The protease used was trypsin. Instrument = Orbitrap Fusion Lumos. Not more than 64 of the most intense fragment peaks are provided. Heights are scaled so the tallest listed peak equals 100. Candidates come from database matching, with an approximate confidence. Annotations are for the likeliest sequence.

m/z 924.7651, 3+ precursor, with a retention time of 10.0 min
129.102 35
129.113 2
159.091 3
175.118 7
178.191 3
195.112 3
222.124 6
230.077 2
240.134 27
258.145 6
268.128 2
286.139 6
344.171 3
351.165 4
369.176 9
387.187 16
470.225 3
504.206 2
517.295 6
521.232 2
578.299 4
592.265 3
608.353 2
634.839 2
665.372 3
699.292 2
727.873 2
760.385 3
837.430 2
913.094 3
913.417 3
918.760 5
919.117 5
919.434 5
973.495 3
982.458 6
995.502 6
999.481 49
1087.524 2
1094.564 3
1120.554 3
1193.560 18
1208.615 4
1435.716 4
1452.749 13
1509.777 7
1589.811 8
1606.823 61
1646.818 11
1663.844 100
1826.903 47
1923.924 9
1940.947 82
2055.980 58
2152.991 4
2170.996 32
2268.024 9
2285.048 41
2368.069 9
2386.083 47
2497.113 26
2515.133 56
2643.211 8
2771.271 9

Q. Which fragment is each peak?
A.
- y1, 175.118
- y3, 521.232
- y4, 592.265
- y8, 999.481
- y9^2, 578.299
- y10^2, 634.839
- y12, 1452.749
- y13, 1509.777
- y14, 1606.823
- y15, 1663.844
- y16, 1826.903
- y17, 1940.947
- y18, 2055.980
- y19, 2170.996
- y20, 2285.048
- y21, 2386.083
- y21^2, 1193.560
- y22, 2515.133
- y23, 2643.211
- b2, 258.145
- b3, 387.187
- y2-17, 344.171
- y3-17, 504.206
- y8-17, 982.458
- y12-17, 1435.716
- y14-17, 1589.811
- y15-17, 1646.818
- y17-17, 1923.924
- y19-18, 2152.991
- y20-17, 2268.024
- y21-18, 2368.069
- y22-18, 2497.113
- b2-18, 240.134
- b3-18, 369.176
- b4-18, 470.225
- b6-18, 699.292
- prec-18^3, 918.760
- int(PP), 195.112
- int(ND), 230.077
- int(PGPSLR), 608.353
- imm(R), 129.113
- imm(W), 159.091

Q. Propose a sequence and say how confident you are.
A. EKETNDDNYGPGPSLRPPNVAC[Carbamidomethyl]WR
Reliability: 0.99
Lower-ranked matches: none in contention
Likely co-fragmented peptide: INNNC[Carbamidomethyl]IFNVNEPATTK, charge 2, m/z 924.95; its peaks: y5 517.295, y7 760.385, y9 973.495, y10 1120.554